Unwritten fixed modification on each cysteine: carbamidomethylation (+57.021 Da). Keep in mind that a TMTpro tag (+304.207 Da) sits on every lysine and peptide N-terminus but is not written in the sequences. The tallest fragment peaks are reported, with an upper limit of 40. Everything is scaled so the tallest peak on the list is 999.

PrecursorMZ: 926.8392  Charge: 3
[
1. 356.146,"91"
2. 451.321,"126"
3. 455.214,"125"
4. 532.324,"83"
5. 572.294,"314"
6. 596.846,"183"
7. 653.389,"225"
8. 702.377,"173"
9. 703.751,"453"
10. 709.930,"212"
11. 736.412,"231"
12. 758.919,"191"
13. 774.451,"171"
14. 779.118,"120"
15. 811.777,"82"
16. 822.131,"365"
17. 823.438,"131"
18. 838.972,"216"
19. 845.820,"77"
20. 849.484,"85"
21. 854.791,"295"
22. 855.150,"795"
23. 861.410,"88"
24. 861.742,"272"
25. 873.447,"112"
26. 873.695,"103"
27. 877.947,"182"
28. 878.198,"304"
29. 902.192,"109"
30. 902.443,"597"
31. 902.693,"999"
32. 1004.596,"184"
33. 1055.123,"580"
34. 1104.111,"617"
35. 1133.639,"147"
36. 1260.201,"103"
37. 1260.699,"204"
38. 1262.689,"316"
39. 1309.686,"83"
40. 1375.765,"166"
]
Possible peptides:
- KQS[Phospho]EEIIEEKPEEVV 99%
Modifications: phosphorylation on S3 | Formula: C101[13C]21H204N21[15N]6O42P | Calculated mass: 2777.4921 Da | Mass error: +1.3 ppm | Bonds covered: 5 of 14 | Protein: Glideosome-associated protein 45 (GAP45, Q8I5I8) | Taxon: Plasmodium falciparum | Neutral mass: 2777.496 Da | Residues the ladder does not order: K1-I6, P11-V15
Assigned peaks:
356.15,PEE internal
455.21,PEEV internal
532.32,b4-H3PO4++
572.29,y5
596.85,b5-H3PO4++
653.39,b6-H3PO4++
702.38,b6++
709.93,b7-H3PO4++
736.41,y10-NH3++
758.92,b7++
774.45,b8-H3PO4++
823.44,b8++
838.97,b9-H3PO4++
1004.60,y6
1055.12,b10-H3PO4++
1104.11,b10++
1133.64,y7
1262.69,y8
1375.77,y9

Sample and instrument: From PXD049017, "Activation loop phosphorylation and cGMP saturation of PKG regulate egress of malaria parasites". The sample originates from Plasmodium falciparum 3D7. Digestion: trypsin. The fragmentation method was CID, and the measurements were made on Orbitrap Eclipse.